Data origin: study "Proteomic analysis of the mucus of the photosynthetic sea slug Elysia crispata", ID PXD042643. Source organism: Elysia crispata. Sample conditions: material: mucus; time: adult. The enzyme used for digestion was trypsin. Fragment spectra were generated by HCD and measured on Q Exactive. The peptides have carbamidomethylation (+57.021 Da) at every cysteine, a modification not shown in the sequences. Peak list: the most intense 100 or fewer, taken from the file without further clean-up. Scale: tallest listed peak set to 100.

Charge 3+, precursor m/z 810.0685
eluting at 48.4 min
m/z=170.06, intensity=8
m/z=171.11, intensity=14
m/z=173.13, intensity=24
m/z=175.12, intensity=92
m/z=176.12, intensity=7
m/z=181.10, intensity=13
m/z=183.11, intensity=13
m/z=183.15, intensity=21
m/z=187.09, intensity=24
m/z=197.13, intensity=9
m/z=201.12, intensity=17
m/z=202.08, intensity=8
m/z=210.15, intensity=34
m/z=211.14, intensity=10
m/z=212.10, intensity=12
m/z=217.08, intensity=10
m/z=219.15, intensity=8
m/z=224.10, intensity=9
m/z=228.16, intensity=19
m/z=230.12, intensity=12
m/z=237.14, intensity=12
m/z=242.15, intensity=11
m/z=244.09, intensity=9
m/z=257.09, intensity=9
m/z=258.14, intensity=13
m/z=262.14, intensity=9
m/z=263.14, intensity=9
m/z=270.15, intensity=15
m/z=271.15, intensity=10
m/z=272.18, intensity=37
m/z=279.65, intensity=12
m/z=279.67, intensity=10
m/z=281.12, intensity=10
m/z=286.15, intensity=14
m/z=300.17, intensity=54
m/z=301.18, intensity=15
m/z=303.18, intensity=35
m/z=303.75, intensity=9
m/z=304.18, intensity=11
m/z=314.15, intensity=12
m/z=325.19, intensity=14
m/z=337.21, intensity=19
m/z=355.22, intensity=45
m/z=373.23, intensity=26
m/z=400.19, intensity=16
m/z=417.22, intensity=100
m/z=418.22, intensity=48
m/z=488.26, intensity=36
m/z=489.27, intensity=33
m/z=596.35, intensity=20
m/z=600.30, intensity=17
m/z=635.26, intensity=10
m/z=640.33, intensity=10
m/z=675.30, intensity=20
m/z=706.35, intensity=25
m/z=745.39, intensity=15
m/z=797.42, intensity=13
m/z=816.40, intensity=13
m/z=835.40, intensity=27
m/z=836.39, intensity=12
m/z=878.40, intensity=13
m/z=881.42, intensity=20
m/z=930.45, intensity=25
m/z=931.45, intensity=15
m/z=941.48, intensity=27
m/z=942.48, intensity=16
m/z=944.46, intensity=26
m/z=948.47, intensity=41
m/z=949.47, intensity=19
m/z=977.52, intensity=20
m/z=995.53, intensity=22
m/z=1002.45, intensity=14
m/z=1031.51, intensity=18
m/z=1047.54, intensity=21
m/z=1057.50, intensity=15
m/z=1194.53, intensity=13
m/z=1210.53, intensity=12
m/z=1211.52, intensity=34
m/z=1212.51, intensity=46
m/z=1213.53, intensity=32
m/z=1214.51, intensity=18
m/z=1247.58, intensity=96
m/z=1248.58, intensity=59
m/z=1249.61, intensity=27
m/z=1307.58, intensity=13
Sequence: FVIHVNSPTWSETNAQQNLDK - 90%
Formula: C107H162N30O35
Error: +0.7 ppm
Protein match: Histone H2A (RRG08_016347, A0AAE0YZ48)
Protein positions: 275-295
Measured neutral mass: 2427.184 Da
Stretches of unproven order: F1-V5, N6-S7, P8-T9, S11-E12, N14-A15, Q16-L19, D20-K21
Annotated peaks:
  262.14 y2+
  745.39 y6+
  930.45 y8+
  1031.51 y9+
  1247.58 y11+
  816.40 y14++
  596.35 b5+
  797.42 b7+
  995.53 b9+
  600.30 y5-NH3+
  400.19 y7-NH3++
  977.52 b9-H2O+
  219.15 a2+
  1248.58 y11+ isotope